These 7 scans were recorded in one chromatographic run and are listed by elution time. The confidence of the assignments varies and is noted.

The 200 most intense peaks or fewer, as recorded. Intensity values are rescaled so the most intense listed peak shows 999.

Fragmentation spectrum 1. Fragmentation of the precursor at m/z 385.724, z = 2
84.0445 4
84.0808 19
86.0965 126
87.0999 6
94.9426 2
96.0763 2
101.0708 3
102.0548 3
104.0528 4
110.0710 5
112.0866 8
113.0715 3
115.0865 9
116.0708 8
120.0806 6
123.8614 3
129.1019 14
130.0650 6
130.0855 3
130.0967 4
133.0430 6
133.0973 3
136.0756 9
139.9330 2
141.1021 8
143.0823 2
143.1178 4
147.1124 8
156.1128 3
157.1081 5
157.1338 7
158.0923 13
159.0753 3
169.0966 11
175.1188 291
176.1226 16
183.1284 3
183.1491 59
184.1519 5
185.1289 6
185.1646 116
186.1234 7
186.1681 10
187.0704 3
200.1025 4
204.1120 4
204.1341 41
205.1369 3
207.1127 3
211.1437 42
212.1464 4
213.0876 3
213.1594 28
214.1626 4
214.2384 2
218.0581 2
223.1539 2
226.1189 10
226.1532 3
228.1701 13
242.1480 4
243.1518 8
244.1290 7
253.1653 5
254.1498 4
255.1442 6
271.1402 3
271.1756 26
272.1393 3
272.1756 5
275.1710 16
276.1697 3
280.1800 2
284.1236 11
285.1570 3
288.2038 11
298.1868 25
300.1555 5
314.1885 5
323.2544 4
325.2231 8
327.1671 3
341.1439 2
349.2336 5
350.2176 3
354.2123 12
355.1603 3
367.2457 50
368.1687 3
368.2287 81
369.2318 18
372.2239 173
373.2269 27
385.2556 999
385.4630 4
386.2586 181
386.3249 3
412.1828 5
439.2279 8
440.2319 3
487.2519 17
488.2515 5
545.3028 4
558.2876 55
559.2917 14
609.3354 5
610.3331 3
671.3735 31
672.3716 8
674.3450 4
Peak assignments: 147.1124: y1, 204.1341: y2, 275.1710: y3, 372.2239: y4, 487.2519: y5, 244.1290: y5 2+, 558.2876: y6, 671.3735: y7, 213.1594: b2, 129.1019: y1-H2O, 130.0855: y1-NH3, 186.1234: y2-H2O, 354.2123: y4-H2O, 185.1646: a2, 141.1021: internal PA-CO, 157.1338: internal LA-CO, 159.0753: internal AD-CO, 169.0966: internal PA, 185.1289: internal LA, 187.0704: internal AD, 213.0876: internal DP, 226.1189: internal PAG, 284.1236: internal ADP, 300.1555: internal LAD, 341.1439: internal DPAG, 355.1603: internal ADPA, 84.0808: immonium K-NH3, 86.0965: immonium L/I, 87.0999: immonium L/I 13C, 186.1681: a2 13C, 205.1369: y2 13C, 214.1626: b2 13C, 373.2269: y4 13C, 488.2515: y5 13C, 559.2917: y6 13C, 672.3716: y7 13C
Proposed peptides:
1. VLADPAGK | very high

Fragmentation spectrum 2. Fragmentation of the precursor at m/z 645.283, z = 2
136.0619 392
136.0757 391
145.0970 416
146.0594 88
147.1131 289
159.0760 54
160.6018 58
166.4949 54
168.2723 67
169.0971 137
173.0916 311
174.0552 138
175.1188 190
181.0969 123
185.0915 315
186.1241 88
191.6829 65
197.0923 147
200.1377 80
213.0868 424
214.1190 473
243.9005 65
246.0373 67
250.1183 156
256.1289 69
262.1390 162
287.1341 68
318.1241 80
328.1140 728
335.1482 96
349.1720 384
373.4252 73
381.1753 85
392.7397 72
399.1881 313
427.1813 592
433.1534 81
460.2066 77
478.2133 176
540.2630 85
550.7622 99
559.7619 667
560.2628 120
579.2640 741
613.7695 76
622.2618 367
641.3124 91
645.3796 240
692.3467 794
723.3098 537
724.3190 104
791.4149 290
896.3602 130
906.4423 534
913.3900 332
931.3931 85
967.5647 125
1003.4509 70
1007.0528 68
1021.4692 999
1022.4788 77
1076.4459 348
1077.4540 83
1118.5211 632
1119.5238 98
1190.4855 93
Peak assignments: 175.1188: y1, 335.1482: y2, 622.2618: y5, 723.3098: y6, 913.3900: y7, 1076.4459: y8, 1190.4855: y9, 214.1190: b2, 318.1241: y2-NH3, 896.3602: y7-NH3, 197.0923: b2-NH3, 186.1241: a2, 136.0757: immonium Y, 724.3190: y6 13C, 1077.4540: y8 13C
Proposed peptides:
1. VNYW[Trp->Kynurenin]TGTEC[Carbamidomethyl]R | high

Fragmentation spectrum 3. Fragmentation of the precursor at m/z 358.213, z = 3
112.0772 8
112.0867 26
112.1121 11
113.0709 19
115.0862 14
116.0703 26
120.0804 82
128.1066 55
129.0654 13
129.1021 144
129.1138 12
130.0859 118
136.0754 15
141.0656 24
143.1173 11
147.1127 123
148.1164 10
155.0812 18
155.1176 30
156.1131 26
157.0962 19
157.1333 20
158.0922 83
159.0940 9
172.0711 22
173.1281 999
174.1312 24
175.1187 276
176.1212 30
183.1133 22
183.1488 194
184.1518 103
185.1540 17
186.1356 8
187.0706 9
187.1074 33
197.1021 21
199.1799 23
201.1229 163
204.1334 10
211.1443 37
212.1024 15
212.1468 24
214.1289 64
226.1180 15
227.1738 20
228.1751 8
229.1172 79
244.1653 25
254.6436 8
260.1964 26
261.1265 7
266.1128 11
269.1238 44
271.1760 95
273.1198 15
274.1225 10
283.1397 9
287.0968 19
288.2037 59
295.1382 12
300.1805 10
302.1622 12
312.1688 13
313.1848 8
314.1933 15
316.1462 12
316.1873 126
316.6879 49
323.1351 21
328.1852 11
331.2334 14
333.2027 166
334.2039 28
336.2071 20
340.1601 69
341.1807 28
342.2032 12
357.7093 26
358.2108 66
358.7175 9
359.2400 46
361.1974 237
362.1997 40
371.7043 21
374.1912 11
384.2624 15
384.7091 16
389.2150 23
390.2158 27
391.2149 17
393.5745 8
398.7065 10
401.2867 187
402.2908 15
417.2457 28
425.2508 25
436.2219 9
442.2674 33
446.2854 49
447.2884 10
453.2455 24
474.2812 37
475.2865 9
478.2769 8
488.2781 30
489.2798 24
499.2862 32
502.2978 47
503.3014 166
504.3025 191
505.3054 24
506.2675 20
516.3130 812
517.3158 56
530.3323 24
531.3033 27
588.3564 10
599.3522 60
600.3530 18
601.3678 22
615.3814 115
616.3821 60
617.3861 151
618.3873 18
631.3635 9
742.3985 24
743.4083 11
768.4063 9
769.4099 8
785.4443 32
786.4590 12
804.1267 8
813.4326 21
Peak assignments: 147.1127: y1, 260.1964: y2, 331.2334: y3, 599.3522: y6, 300.1805: y6 2+, 214.1289: b2, 361.1974: b3, 474.2812: b4, 531.3033: b5, 742.3985: b7, 371.7043: b7 2+, 813.4326: b8, 129.1021: y1-H2O, 130.0859: y1-NH3, 442.2674: y4-NH3, 197.1021: b2-NH3, 398.7065: b8-NH3 2+, 129.1138: a1, 186.1356: a2, 333.2027: a3, 446.2854: a4, 785.4443: a8, 358.2108: p 3+, 112.0867: immonium R-NH3, 120.0804: immonium F, 148.1164: y1 13C, 334.2039: a3 13C, 362.1997: b3 13C, 447.2884: a4 13C, 475.2865: b4 13C, 600.3530: y6 13C, 743.4083: b7 13C
Proposed peptides:
1. RGFLGT[Dehydrated]QAIK | high

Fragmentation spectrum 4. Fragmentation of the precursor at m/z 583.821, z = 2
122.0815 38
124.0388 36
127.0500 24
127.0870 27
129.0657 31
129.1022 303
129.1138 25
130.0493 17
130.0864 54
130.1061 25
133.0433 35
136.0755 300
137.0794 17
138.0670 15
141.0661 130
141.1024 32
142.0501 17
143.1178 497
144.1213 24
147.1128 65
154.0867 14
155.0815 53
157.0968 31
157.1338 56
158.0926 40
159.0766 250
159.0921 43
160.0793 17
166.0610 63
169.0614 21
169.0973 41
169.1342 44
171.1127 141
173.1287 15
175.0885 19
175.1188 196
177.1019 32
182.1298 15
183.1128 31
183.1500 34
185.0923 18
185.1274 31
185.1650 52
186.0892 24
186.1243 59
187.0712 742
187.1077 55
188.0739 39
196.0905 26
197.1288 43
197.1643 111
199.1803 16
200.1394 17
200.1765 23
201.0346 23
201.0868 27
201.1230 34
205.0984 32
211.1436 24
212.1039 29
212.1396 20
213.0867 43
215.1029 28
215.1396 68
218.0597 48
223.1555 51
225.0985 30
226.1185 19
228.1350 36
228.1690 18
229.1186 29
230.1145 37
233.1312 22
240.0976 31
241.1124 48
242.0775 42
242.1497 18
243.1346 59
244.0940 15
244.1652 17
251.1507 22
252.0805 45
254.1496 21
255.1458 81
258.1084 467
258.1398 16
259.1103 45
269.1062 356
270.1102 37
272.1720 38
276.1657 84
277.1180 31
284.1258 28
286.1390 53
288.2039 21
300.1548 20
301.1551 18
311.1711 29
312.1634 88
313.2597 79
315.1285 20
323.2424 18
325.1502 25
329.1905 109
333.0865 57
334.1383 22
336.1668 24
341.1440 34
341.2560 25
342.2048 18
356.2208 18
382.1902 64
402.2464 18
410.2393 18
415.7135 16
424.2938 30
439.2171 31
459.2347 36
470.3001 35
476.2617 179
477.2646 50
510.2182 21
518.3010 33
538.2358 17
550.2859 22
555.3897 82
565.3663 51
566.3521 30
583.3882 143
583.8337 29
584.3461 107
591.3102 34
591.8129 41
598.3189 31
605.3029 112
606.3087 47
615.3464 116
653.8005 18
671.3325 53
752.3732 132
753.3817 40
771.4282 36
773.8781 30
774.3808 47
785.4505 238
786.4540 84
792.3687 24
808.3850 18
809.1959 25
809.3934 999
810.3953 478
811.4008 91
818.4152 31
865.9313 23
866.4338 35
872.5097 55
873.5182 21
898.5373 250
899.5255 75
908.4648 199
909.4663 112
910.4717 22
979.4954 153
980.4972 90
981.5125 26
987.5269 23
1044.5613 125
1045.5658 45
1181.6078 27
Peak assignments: 175.1188: y1, 276.1657: y2, 615.3464: y5, 785.4505: y7, 898.5373: y8, 269.1062: b2, 382.1902: b3, 158.0926: y1-NH3, 598.3189: y5-NH3, 241.1124: a2, 129.1138: immonium R, 270.1102: b2 13C, 786.4540: y7 13C
Proposed peptides:
1. MHIGIPLETR | very high

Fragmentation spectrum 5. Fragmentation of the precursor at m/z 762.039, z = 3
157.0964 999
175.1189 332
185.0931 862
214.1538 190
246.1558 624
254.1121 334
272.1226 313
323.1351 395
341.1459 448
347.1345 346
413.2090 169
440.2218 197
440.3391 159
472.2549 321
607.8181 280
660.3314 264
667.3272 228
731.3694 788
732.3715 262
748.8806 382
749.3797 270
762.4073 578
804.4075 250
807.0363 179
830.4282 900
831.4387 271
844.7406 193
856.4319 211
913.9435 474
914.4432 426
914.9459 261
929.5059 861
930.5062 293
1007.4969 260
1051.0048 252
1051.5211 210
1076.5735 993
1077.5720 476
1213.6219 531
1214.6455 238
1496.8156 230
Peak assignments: 175.1189: y1, 246.1558: y2, 472.2549: y4, 660.3314: y6, 731.3694: y7, 830.4282: y8, 929.5059: y9, 1076.5735: y10, 1213.6219: y11, 748.8806: y13 2+, 856.4319: y15 2+, 913.9435: y16 2+, 185.0931: b2, 272.1226: b3, 804.4075: y14-NH3 2+, 254.1121: b3-H2O, 341.1459: b4-H2O, 157.0964: a2, 732.3715: y7 13C, 749.3797: y13 2+ 13C, 831.4387: y8 13C, 914.4432: y16 2+ 13C, 914.9459: y16 2+ 13C2, 930.5062: y9 13C, 1077.5720: y10 13C
Proposed peptides:
1. SPSSVN[Deamidated]SQPWHFVVASTPEAR | high

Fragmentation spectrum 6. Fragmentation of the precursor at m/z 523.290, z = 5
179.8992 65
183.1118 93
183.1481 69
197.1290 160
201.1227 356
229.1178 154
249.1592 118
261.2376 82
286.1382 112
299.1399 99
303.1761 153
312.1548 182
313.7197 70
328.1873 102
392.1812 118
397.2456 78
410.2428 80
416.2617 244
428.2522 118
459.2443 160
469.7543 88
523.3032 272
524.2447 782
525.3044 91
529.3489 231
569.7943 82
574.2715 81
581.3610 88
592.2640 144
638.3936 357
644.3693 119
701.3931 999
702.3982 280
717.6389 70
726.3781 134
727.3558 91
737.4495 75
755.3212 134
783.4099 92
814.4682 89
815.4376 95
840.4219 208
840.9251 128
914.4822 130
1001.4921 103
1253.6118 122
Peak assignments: 459.2443: y3, 574.2715: y4, 914.4822: y7, 569.7943: y9 2+, 1253.6118: y10, 726.3781: y12 2+, 840.4219: y14 2+, 428.2522: b3, 525.3044: b4, 638.3936: b5, 737.4495: b6, 410.2428: b3-H2O, 312.1548: internal PVD, 328.1873: internal VDL, 840.9251: y14 2+ 13C
Proposed peptides:
1. K[Carbamidomethyl]IEPLVPVDLVVDHSVQIDHFR | low
2. [Carbamidomethyl]-KIEPLVPVDLVVDHSVQIDHFR | very low

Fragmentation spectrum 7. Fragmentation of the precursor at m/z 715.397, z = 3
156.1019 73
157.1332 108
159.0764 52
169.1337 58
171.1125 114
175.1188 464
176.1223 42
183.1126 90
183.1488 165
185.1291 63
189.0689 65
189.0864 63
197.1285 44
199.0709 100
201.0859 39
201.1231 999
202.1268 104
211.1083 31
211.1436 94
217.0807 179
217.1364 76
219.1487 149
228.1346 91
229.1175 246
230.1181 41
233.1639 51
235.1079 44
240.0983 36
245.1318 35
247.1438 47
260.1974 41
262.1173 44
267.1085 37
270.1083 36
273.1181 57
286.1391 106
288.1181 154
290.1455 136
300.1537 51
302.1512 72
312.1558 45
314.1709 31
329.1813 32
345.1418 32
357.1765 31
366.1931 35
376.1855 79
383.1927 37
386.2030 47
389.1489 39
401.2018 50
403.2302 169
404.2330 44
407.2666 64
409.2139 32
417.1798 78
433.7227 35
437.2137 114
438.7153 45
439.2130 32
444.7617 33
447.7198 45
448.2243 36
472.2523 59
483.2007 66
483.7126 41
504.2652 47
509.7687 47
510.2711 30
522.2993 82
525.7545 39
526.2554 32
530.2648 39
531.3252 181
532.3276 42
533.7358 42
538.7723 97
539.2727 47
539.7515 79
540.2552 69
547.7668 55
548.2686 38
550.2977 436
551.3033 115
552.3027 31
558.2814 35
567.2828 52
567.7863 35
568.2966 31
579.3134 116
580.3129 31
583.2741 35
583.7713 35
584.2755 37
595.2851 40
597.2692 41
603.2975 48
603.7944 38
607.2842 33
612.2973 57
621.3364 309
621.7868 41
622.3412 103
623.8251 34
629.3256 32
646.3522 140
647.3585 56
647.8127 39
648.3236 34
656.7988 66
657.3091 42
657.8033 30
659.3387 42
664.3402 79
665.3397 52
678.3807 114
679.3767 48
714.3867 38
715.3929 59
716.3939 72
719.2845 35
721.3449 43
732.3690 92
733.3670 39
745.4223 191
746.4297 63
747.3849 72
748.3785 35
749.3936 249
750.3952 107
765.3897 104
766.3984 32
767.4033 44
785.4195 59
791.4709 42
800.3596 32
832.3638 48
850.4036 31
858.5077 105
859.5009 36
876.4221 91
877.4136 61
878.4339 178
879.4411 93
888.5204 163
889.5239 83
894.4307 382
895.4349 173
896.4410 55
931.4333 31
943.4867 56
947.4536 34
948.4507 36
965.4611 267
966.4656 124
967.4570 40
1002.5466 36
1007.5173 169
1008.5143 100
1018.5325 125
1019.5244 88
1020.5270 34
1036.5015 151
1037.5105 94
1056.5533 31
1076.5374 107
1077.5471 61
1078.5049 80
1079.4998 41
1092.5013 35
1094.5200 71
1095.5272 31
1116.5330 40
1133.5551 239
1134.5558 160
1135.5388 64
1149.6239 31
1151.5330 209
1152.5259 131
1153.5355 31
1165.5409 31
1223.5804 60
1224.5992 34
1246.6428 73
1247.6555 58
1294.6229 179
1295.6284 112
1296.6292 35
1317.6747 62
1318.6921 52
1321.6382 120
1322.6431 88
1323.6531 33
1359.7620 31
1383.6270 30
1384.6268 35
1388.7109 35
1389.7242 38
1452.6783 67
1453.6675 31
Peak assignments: 260.1974: y2, 407.2666: y3, 522.2993: y4, 579.3134: y5, 678.3807: y6, 791.4709: y7, 888.5204: y8, 444.7617: y8 2+, 1002.5466: y9, 1149.6239: y10, 1359.7620: y12, 228.1346: b2, 329.1813: b3, 386.2030: b4, 785.4195: b8, 211.1083: b2-NH3, 312.1558: b3-NH3, 767.4033: b8-H2O, 715.3929: p 3+, 580.3129: y5 13C, 889.5239: y8 13C
Proposed peptides:
1. VQTGLSQAPIFNPIVGN[Deamidated]FLK | high

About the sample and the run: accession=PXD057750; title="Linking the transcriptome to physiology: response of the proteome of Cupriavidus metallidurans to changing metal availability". Source species: Cupriavidus metallidurans CH34. Sample conditions: medium: Tris-buffered mineral salt medium with sodium gluconate. The sample was digested using trypsin. The fragmentation method was HCD, and the measurements were made on Orbitrap Exploris 480.